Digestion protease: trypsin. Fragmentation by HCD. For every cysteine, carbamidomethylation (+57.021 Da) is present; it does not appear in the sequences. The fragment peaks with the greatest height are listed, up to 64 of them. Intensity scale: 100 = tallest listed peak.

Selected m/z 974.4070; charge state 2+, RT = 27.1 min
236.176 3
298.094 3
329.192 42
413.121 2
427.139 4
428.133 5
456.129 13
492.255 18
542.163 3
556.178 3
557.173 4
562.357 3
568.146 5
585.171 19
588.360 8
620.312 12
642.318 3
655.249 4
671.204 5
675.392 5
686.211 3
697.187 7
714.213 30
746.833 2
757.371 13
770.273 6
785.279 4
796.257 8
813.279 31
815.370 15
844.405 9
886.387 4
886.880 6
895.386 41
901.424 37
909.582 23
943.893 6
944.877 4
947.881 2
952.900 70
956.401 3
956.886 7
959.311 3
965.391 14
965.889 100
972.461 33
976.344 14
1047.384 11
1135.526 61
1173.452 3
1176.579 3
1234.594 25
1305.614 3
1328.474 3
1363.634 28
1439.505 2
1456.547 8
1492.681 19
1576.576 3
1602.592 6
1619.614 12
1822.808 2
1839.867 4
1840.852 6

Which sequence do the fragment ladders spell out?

Precursor neutral mass is 1946.799 Da (m/z 974.4070, charge state 2+).

y series, read from the C-terminus, starting from water plus a proton (19.018):
y? 329.192: +310.174 = an open gap
y? 492.255: +163.063 = Y
y? 620.312: +128.057 = Q
y? 757.371: +137.059 = H
y? 844.405: +87.034 = S
y? 901.424: +57.019 = G
y? 972.461: +71.037 = A
y? 1135.526: +163.065 = Y
y? 1234.594: +99.068 = V
y? 1363.634: +129.040 = E
y? 1492.681: +129.047 = E
Difference between MH+ and the last y ion: 455.13 = an open gap

b series, N-terminal end first, starting from the mass of a proton (1.007):
b? 456.129: +455.122 = an open gap
b? 585.171: +129.042 = E
b? 714.213: +129.042 = E
b? 813.279: +99.066 = V
b? 976.344: +163.065 = Y
b? 1047.384: +71.040 = A
b? 1456.547: +409.163 = an open gap
b? 1619.614: +163.067 = Y
From: last b ion; to: whole peptide (MH+ - H2O); difference: 310.18 = an open gap

Reading, N- to C-terminus: (455.122 Da)EEVYAGSHQY(310.174 Da) (unresolved stretches are given as masses).

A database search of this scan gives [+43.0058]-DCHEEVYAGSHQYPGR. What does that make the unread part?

Gap 455.122 -> [+43.0058]-DC[+57.0215]H (455.122)
Gap 310.174 -> PGR (310.175)
Peptide mass: 1946.797 Da (calculated).

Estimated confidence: near certain, 99%
Fragment matches: internal CH (298.094); y3 (329.192); internal CHE (427.139); a3 (428.133); b3 (456.129); y4 (492.255); internal CHEE (556.178); a4 (557.173); b4 (585.171); y5 (620.312); b5 (714.213); y6 (757.371); b6 (813.279); y14++ (815.370); y7 (844.405); y15-H2O++ (886.387); y15-NH3++ (886.880); y15++ (895.386); y8 (901.424); precursor-H2O++ (965.391); precursor-NH3++ (965.889); y9 (972.461); b7 (976.344); b8 (1047.384); y10 (1135.526); y11 (1234.594); y12 (1363.634); b12 (1456.547); y13 (1492.681); b13-NH3 (1602.592); b13 (1619.614)